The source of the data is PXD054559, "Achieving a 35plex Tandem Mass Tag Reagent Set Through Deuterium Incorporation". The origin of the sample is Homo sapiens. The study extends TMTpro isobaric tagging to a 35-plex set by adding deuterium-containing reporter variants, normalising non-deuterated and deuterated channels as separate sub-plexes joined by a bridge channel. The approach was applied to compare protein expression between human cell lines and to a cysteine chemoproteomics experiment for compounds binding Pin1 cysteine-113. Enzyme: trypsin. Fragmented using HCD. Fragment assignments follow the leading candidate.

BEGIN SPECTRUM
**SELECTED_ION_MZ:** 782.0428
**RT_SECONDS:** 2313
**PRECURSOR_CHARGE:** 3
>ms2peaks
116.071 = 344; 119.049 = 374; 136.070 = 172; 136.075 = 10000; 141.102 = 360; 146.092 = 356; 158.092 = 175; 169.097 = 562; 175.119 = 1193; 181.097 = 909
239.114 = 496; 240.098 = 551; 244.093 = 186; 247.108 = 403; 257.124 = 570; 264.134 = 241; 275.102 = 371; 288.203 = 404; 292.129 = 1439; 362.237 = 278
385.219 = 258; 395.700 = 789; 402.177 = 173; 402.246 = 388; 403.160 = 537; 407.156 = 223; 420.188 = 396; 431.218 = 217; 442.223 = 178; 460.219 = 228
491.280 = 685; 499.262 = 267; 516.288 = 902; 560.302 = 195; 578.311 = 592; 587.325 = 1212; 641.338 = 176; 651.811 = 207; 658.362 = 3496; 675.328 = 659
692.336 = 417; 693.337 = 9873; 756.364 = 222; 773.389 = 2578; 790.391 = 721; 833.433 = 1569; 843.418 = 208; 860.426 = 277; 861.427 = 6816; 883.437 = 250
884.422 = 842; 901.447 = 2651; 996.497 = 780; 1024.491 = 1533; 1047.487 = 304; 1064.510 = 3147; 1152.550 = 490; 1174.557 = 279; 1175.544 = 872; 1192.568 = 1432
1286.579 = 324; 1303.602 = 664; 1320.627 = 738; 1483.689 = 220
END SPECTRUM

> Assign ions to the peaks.
175.119  y1
288.203  y2
402.246  y3
516.288  y4
587.325  y5
658.362  y6
773.389  y7
901.447  y8
1064.510  y9
1192.568  y10
1320.627  y11
1483.689  y12
362.237  b1
491.280  b2
578.311  b3
693.337  b4
790.391  b5
861.427  b6
1024.491  b7
1152.550  b8
158.092  y1-NH3
385.219  y3-NH3
499.262  y4-NH3
641.338  y6-NH3
756.364  y7-NH3
883.437  y8-H2O
884.422  y8-NH3
442.223  y8-H2O++
1047.487  y9-NH3
1174.557  y10-H2O
1175.544  y10-NH3
1303.602  y11-NH3
651.811  y11-H2O++
560.302  b3-H2O
675.328  b4-H2O
843.418  b6-H2O
833.433  a6
996.497  a7
141.102  int PA-CO
169.097  int PA
244.093  int QD
257.124  int QQ
264.134  int YQ-CO
292.129  int YQ
407.156  int YQD
420.188  int YQQ
460.219  int PAYQ
136.075  immonium Y

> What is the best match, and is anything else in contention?
[+304.2071]-GESDPAYQQYQDAANNLR 99%

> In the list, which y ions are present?
y1, y2, y3, y4, y5, y6, y7, y8, y9, y10, y11 and y12.

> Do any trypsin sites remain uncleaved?
Missed cleavages: none.